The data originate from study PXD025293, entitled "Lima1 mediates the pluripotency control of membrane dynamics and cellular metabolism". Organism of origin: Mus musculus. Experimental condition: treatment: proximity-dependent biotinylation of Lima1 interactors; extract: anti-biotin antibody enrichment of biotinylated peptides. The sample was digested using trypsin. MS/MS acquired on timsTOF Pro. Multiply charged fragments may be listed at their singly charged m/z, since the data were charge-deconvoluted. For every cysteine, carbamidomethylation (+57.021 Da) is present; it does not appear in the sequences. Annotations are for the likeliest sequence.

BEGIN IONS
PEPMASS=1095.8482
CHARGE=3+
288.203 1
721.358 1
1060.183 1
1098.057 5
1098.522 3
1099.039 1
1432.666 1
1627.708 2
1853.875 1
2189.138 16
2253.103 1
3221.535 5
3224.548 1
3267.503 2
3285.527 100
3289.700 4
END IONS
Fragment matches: 288.203 (y(2)) | 721.358 (y(7)) | 1432.666 (y(14)) | 1627.708 (b(15)) | 1853.875 (b(17)) | 3285.527 (prec)
Candidate: GRPGWHIECSAM[Oxidation]AGTLLGASMDIHGGGFDLR (prob. 0.60)